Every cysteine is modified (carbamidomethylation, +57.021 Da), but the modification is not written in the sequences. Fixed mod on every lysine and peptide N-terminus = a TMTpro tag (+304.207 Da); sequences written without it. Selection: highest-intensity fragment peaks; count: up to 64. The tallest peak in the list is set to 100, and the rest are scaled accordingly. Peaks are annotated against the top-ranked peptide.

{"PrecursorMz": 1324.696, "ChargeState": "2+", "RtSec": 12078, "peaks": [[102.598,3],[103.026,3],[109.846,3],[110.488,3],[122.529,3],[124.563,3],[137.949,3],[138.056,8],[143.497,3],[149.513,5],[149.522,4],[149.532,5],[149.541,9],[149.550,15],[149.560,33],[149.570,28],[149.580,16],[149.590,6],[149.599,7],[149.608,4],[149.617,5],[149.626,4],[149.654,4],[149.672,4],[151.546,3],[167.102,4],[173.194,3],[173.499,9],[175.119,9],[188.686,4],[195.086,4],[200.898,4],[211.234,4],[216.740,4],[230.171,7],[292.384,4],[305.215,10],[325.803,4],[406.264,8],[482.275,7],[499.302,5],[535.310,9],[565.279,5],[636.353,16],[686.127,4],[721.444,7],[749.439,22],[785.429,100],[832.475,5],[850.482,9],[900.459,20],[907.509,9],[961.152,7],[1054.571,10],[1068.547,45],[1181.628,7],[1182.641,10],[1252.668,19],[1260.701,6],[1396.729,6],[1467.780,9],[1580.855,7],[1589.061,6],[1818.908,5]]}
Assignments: [(175.119, "y1 +R"), (499.302, "y4 +PVQ"), (785.429, "y7 +GQT"), (900.459, "y8 +N[+0.9840]"), (1068.547, "y10 +PA"), (1181.628, "y11 +I"), (1252.668, "y12 +A"), (406.264, "b1 +T"), (535.310, "b2 +E"), (636.353, "b3 +T"), (749.439, "b4 +I"), (850.482, "b5 +T"), (907.509, "b6 +G"), (1054.571, "b7 +F"), (1182.641, "b8 +Q"), (1396.729, "b10 +VD"), (1467.780, "b11 +A"), (1580.855, "b12 +I"), (482.275, "y4-NH3"), (832.475, "b5-H2O"), (721.444, "a4"), (305.215, "intact tag")]
Sequences that fit:
#1 TETITGFQVDAIPAN[+0.9840]GQTPVQR (99%)
Intensity explained: 57%; Bonds covered: 15 of 21; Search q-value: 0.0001; Order not shown by the fragments: V9-D10, P13-A14, G16-T18, P19-Q21

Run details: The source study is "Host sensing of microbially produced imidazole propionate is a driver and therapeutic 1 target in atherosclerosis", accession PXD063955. Sample species: Mus musculus. Cleaved with trypsin. Precursors were fragmented using HCD; instrument: Orbitrap Fusion.